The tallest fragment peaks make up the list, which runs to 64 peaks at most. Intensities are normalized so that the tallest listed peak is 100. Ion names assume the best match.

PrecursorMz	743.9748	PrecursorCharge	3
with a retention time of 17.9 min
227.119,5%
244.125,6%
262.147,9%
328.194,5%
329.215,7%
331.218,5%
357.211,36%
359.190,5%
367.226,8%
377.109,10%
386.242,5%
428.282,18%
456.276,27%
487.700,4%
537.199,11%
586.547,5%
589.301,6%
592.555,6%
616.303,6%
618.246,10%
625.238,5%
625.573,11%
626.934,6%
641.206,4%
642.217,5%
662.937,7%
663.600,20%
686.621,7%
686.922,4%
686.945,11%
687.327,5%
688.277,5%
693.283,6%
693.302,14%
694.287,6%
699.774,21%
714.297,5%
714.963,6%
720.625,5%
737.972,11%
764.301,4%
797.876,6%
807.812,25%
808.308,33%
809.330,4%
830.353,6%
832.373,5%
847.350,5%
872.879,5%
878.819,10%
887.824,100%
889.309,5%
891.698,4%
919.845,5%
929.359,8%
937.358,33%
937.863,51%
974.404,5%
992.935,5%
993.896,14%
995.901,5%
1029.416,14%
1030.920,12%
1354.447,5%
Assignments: b3 at 244.125, y2 at 262.147, a4 at 329.215, b4 at 357.211, internal C(cam)SE at 377.109, a5 at 428.282, b5 at 456.276, y9(2+) at 487.700, y4 at 537.199, b6 at 616.303, y11(2+) at 618.246, y17(3+) at 662.937, y6 at 693.302, y12(2+) at 699.774, parent-H2O(3+) at 737.972, y13(2+) at 764.301, y14(2+) at 807.812, y14(2+) 13C at 808.308, y7 at 830.353, b8 at 832.373, b16(2+) at 847.350, y15-H2O(2+) at 878.819, y15(2+) at 887.824, y16(2+) at 937.358, y16(2+) 13C at 937.863, y9 at 974.404, y17(2+) at 993.896, y18(2+) at 1029.416
Leading candidate: ATALVC(cam)SEYTC(cam)SGHGVC(cam)DSR
Conf.: 99%
Elemental formula: C88H140N28O34S3
Theoretical neutral mass: 2228.9249 Da
Error: -10.0 ppm
Share of listed intensity explained: 69%
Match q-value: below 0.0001
Precursor neutral mass: 2228.903 Da

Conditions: Sample conditions: organism: Macaca fascicularis; material: sperm. Cleaved with trypsin. Tandem mass spectra were obtained on timsTOF Pro.